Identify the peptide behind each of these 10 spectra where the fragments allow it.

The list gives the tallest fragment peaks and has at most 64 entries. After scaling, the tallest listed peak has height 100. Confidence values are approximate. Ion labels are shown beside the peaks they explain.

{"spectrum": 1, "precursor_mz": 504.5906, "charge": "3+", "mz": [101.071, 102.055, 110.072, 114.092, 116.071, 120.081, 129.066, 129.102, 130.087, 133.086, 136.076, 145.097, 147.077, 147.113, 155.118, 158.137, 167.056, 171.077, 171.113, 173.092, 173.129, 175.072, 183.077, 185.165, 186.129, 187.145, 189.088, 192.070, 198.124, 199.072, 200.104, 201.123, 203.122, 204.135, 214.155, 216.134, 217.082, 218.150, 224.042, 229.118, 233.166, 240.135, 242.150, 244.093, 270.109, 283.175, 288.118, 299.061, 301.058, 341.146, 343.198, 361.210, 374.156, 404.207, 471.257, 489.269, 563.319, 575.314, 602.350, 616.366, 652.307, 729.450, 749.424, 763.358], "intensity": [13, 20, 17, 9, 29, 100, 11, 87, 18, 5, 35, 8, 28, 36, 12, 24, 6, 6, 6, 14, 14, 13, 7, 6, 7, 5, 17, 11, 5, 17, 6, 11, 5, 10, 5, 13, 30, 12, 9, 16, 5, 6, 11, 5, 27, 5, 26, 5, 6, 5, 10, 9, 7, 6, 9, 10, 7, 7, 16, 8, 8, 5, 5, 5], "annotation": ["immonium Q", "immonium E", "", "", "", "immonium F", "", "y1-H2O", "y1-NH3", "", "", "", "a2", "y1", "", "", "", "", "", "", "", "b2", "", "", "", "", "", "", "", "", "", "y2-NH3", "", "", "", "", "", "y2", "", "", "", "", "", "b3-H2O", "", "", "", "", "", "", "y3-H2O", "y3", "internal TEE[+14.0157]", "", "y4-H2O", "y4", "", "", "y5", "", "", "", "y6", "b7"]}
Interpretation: SSSKTEE[+14.0157]FLQE[+14.0157]AK, weak, 40%; or SSSKTE[+14.0157]EFLQE[+14.0157]AK, weak, 40%
Protein's organism: Bacillus subtilis

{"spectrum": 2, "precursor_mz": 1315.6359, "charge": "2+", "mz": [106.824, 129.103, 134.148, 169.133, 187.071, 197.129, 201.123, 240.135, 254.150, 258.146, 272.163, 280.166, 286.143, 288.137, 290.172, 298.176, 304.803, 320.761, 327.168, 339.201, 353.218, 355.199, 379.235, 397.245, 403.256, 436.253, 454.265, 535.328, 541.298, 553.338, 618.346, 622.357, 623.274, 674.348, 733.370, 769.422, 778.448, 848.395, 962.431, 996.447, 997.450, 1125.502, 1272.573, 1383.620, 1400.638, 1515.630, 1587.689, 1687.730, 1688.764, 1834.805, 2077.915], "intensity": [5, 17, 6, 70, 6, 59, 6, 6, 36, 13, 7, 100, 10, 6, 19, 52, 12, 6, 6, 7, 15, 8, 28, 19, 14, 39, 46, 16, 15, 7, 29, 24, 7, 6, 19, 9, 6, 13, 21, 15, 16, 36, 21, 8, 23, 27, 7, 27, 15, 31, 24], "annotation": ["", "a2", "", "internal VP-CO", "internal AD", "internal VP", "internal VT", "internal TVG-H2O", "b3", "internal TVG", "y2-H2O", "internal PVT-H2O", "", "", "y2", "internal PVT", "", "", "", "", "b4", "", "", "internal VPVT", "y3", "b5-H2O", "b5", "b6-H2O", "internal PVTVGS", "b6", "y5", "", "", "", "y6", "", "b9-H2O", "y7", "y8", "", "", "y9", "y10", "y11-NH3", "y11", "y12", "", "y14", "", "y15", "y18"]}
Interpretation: GVPVTVGSVFTADQFYNDDSQIE[+14.0157]K, strong, 90%
Theoretical neutral mass: 2629.2548 Da | Cleavages seen: 16 of 23 | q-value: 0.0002 | Protein's organism: Bacillus subtilis

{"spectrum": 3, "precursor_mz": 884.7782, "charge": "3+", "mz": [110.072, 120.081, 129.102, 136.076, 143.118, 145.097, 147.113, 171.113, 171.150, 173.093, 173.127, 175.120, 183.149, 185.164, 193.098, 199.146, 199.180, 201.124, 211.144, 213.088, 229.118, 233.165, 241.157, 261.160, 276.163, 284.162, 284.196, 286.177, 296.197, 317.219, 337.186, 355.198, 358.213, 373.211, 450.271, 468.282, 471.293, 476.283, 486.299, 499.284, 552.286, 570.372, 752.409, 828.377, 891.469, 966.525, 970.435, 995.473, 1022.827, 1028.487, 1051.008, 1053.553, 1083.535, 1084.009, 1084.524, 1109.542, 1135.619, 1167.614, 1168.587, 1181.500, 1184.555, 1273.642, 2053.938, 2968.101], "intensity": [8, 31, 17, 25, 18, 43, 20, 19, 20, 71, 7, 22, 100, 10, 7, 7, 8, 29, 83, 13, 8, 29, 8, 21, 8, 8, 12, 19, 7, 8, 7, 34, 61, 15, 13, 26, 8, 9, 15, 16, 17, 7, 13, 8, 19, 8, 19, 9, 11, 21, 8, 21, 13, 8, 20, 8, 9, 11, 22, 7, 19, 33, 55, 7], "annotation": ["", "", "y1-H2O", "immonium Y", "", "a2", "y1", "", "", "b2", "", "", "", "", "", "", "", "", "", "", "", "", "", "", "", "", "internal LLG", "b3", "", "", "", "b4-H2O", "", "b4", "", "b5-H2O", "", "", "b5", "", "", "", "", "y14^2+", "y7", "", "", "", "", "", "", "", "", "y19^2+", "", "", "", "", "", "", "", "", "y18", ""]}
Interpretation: TAISLLGLLDSEADTM[+15.9949]NPE[+14.0157]ANYRK, very weak, 20%; or TAISLLGLLDSEADTM[+15.9949]NPEANYR[+14.0157]K, very weak, 15%

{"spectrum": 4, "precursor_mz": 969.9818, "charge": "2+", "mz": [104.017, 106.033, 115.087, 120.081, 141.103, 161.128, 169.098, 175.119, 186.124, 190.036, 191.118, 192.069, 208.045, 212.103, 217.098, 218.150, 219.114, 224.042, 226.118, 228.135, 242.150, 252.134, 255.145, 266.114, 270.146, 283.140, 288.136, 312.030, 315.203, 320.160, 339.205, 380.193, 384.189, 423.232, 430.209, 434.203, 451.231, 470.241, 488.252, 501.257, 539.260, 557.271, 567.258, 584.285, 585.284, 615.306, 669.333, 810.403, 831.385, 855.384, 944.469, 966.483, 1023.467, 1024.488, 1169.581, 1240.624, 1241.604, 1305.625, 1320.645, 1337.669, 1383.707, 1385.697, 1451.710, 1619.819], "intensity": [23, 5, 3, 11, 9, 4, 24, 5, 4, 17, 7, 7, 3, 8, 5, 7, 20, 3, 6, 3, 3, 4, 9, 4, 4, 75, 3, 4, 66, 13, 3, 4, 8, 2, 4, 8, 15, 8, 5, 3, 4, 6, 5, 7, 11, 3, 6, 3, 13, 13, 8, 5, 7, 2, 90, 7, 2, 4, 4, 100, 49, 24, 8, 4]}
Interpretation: no peptide assigned

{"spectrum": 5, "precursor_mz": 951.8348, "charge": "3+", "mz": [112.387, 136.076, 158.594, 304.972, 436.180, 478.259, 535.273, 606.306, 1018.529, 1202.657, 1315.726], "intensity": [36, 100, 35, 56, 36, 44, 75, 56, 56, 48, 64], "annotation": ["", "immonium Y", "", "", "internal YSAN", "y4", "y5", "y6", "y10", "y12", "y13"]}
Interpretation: ELYQATAIYSANAAAIAIAEIVAGSE[+14.0157]TK, very weak, 35%

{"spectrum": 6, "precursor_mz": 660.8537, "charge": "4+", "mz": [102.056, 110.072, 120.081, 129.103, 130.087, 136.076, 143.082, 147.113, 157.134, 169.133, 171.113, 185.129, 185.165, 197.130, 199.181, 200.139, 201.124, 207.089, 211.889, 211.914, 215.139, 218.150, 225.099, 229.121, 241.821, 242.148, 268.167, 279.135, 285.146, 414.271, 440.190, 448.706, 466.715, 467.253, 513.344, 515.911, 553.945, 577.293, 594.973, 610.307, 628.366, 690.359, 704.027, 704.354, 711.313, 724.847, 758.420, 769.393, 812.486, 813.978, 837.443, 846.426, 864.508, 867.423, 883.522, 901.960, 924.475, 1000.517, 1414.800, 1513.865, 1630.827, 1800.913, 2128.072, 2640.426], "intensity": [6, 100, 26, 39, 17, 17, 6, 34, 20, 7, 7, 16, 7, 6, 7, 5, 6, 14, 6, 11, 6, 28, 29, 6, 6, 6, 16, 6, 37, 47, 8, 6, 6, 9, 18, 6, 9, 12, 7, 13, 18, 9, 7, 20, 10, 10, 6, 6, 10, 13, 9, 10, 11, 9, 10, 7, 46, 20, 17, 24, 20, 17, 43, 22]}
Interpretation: none found

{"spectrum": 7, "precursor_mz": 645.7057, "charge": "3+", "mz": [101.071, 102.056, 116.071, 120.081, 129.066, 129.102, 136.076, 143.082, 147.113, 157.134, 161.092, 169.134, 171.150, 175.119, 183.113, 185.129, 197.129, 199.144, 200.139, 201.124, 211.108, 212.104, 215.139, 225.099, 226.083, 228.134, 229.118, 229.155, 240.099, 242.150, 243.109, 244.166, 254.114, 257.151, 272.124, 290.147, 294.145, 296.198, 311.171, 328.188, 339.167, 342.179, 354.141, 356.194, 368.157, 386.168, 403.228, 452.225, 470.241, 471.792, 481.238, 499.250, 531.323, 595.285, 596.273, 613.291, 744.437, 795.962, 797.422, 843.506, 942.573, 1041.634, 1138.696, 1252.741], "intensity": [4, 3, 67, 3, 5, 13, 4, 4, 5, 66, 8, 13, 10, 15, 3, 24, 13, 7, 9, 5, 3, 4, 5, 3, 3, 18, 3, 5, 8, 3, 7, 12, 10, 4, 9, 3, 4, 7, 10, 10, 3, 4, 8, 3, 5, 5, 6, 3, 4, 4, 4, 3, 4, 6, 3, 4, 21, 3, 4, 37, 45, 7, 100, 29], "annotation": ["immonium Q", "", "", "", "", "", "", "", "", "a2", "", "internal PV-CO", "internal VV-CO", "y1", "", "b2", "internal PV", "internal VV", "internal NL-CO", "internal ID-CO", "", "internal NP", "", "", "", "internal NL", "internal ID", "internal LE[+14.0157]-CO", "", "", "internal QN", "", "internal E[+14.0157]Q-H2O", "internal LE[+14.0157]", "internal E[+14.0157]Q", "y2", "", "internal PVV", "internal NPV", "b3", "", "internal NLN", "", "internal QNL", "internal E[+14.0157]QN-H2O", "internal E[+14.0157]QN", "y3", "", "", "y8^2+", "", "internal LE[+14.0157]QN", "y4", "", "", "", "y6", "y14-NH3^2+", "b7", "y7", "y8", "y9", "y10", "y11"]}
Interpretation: ALE[+14.0157]QNLNPVVVVNKIDR, strong, 90%
Theoretical neutral mass: 1934.0949 Da | Cleavages seen: 12 of 16 | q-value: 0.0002 | Protein's organism: Bacillus subtilis

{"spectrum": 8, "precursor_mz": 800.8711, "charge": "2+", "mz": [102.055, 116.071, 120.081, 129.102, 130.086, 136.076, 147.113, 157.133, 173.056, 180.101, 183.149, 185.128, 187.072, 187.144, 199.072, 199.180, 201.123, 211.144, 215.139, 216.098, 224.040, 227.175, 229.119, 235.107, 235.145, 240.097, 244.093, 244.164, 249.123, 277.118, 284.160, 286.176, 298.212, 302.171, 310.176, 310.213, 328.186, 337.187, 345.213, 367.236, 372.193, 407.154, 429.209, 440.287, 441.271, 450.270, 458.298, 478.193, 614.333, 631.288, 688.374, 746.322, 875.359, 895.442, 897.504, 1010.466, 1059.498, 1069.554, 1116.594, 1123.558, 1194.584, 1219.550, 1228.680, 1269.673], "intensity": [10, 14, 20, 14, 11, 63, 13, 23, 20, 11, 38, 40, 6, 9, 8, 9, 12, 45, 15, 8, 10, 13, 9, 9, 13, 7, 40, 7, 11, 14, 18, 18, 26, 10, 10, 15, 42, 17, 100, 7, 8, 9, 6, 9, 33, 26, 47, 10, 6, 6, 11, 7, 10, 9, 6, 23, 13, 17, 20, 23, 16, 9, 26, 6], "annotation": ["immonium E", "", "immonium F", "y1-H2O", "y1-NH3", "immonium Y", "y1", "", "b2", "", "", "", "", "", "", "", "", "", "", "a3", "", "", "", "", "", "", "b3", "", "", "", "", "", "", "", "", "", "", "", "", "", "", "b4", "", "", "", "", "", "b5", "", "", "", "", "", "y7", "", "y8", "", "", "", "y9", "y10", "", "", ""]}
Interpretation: DGAYAIDFEDLE[+14.0157]TK, very weak, 35%; or DGAYAIDFE[+14.0157]DLETK, very weak, 30%; or DGAYAIDFED[+14.0157]LETK, very weak, 20%
Protein's organism: Bacillus subtilis

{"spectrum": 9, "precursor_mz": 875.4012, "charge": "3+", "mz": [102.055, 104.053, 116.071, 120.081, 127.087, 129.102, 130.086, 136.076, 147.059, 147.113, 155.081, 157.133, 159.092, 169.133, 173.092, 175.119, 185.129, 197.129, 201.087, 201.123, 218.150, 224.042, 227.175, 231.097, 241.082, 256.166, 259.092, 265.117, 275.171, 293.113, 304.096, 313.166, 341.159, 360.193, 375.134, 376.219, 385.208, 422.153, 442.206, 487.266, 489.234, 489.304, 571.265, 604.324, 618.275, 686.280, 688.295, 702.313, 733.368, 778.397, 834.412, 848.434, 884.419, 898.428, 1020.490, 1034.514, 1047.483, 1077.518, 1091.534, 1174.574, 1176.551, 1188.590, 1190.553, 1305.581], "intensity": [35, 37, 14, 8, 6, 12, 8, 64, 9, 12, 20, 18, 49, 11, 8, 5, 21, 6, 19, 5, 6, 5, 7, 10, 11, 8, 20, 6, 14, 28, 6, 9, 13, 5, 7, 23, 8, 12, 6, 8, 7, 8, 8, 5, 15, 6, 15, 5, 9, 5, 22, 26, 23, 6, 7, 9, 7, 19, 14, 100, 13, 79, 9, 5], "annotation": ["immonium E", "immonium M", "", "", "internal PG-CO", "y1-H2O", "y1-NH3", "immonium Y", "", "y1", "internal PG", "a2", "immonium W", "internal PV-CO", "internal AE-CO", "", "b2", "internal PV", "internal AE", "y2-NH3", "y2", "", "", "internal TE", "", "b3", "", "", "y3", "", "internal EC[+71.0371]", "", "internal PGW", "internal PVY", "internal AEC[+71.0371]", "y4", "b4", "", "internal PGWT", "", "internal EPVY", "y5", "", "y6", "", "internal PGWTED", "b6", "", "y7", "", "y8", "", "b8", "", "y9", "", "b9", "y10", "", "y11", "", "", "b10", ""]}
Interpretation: ALAEC[+71.0371]EPVYE[+14.0157]EMPGWTEDITGAK, very weak, 15%; or ALAEC[+71.0371]EPVYEEMPGWTE[+14.0157]DITGAK, very weak, 10%; or ALAEC[+71.0371]EPVYEE[+14.0157]MPGWTEDITGAK, very weak, 5%

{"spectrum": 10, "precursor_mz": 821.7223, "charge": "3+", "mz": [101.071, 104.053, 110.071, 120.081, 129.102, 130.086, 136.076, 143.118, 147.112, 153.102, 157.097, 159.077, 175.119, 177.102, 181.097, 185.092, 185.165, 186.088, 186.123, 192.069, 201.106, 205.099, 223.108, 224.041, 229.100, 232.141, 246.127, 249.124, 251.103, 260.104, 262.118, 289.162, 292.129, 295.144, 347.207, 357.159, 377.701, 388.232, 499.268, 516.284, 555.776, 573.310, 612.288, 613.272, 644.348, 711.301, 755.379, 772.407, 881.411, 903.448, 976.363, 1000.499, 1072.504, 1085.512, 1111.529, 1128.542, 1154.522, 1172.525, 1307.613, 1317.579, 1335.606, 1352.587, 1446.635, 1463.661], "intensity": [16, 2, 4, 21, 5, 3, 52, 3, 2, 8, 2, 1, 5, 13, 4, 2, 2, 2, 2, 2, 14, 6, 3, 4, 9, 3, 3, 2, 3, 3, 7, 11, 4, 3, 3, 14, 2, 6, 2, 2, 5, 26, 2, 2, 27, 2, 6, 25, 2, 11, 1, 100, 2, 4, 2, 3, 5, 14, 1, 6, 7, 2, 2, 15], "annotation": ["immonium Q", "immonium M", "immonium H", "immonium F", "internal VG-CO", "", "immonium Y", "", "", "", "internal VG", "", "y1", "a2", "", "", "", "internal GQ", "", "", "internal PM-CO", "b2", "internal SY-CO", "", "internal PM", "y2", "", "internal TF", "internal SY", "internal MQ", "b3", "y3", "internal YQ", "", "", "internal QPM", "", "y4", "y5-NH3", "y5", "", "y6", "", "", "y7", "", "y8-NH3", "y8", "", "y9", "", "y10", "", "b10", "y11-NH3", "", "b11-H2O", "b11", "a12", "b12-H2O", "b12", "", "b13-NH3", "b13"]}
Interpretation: GFGILN[-17.0265]HTFDSYQPMQAGQVGGR, moderate, 65%

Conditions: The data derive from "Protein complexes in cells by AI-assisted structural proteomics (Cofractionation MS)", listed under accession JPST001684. The sample is from Bacillus subtilis subsp. subtilis str. 168. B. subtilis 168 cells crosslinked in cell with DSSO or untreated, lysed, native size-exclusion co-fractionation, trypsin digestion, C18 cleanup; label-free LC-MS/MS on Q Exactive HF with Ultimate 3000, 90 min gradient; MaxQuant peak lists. Proteins were proteolysed with trypsin.